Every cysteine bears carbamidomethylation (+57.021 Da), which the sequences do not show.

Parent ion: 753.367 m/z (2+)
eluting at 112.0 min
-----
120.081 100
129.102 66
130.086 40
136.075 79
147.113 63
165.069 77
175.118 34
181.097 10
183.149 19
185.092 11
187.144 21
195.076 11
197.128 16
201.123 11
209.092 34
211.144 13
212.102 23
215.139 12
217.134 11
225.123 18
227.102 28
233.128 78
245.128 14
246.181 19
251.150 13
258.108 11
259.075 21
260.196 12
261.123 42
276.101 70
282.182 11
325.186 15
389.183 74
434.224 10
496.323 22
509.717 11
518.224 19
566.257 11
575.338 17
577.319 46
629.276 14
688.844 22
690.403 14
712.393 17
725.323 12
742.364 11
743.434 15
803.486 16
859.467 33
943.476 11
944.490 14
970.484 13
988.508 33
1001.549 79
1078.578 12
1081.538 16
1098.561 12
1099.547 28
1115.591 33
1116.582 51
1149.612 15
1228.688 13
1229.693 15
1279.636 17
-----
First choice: [Acetyl]-SPYQEFTDHLVK
Conf.: fairly high, 90%
Alternative assignments: none found
Theoretical neutral mass: 1504.7198 Da
Explained intensity: 41%
Protein match: Small ribosomal subunit protein uS5 (RPS2, P15880)
Location: 264-275
Organism: Homo sapiens
Order not fixed by the main ion series: Y3-Q4, T7-D8, H9-L10
Peak assignments: 120.08 immonium F, 129.10 y1-18, 130.09 y1-17, 136.08 immonium Y, 147.11 y1, 209.09 b2-18, 227.10 b2, 246.18 y2, 389.18 internal-PYQ, 496.32 y4, 518.22 b4, 688.84 y11^2, 712.39 y6, 859.47 y7, 988.51 y8, 1098.56 y9-18, 1099.55 y9-17, 1279.64 y10

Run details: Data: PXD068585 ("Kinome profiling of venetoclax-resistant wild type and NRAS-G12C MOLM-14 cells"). Sample from Homo sapiens. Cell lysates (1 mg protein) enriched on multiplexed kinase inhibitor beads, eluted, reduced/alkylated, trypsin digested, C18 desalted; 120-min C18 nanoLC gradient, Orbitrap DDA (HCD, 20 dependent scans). Experimental condition: strain: MOLM-14; material: cells; genotype: NRAS G12C; extract: multiplexed kinase inhibitor bead enrichment. Digestion: trypsin. Instrument and fragmentation method: Q Exactive HF, HCD.